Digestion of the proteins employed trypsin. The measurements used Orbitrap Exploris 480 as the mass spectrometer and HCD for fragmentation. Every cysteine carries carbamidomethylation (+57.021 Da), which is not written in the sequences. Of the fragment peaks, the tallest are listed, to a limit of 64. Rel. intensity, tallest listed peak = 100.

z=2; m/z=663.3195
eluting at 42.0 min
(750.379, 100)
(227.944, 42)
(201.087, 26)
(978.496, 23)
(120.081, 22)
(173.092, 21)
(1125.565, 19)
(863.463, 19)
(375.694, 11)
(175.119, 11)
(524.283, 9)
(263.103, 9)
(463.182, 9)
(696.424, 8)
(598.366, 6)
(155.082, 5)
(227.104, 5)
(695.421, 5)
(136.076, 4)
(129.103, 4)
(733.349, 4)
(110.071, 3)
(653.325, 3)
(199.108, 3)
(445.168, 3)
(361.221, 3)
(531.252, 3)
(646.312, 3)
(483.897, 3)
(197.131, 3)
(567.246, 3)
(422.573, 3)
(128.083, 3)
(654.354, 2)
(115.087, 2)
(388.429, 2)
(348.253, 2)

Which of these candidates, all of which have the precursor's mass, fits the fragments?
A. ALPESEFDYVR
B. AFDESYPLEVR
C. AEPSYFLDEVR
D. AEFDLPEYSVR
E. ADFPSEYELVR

Answer: D
Matched fragment ions of the b and y series: 1 for A, 3 for B, 3 for C, 11 for D and 1 for E.

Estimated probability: 0.90
Ion assignments: 120.08 = imm. F | 136.08 = imm. Y | 173.09 = a2 | 175.12 = y1 | 199.11 = int. PE-CO | 201.09 = b2 | 227.10 = int. PE | 263.10 = int. FD | 361.22 = y3 | 375.69 = y6++ | 445.17 = b4-H2O | 463.18 = b4 | 524.28 = y4 | 653.33 = y5 | 733.35 = y6-NH3 | 750.38 = y6 | 863.46 = y7 | 978.50 = y8 | 1125.57 = y9